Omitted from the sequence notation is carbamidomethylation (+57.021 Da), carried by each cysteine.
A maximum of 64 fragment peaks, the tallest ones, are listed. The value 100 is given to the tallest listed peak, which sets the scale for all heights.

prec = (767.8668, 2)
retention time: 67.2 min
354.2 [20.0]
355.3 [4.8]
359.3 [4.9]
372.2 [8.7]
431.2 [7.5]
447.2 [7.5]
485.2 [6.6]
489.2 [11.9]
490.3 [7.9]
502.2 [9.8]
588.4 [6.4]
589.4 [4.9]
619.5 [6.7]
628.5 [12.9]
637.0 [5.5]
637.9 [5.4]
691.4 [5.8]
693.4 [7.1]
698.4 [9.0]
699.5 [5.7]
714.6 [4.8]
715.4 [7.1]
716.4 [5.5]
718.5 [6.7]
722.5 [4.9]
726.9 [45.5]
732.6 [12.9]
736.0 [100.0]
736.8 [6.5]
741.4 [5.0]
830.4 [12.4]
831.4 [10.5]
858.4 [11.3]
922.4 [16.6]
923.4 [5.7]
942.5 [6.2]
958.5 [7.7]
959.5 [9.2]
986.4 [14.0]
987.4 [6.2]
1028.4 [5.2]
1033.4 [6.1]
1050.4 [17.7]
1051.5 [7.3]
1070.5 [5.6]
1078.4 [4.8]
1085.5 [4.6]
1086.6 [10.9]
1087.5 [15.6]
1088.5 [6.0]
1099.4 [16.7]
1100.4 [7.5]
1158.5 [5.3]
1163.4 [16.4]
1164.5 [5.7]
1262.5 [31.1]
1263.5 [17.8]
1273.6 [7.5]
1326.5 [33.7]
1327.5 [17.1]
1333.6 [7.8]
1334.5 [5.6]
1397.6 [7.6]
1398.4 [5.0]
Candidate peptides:
1) HAYLQCM[Oxidation]LASYR[Label:13C(6)] [0.99]
Elemental formula: C60[13C]6H101N19O19S2; Monoisotopic mass: 1533.7164 Da; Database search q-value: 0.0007; Source protein: Stalled ribosome sensor GCN1 (GCN1, Q92616); Location: 444-455; Protein's organism: Homo sapiens; Precursor neutral mass: 1533.719 Da; Order taken from the database: C6-L8, S10-R12
Peak assignments:
y3	431.2
y4	502.2
y7	922.4
y8	1050.4
y9	1163.4
y10	1326.5
y11	1397.6
b3	372.2
b3-H2O	354.2
b9-NH3	1087.5
b3-H2O isotope	355.3
y7 isotope	923.4
y8 isotope	1051.5
b9-NH3 isotope	1088.5
y9 isotope	1164.5
y10 isotope	1327.5
y11 isotope	1398.4

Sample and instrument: Sample: Homo sapiens. The study identifies interaction partners of the retromer-associated sorting nexin SNX3 in human cells to understand how SNX3-retromer sorts the Wnt chaperone Wntless. GFP, GFP-SNX3 and GFP-SNX12 expressing RPE-1 cells were SILAC-labelled, immunoisolated with GFP traps, pooled and analysed together in one multiplexed LC-MS/MS dataset. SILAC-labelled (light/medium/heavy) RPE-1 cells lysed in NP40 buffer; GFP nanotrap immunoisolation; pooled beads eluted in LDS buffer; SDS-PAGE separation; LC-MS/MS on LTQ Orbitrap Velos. Experimental condition: strain: RPE-1; material: cell lysate; extract: GFP nanotrap immunoprecipitation; silac channels: GFP (light), GFP-SNX3 (medium), GFP-SNX12 (heavy). Protease used: trypsin. Mass spectrometer: LTQ Orbitrap Velos. Fragmentation method: CID. Expect fragment mass errors of up to 0.5 m/z.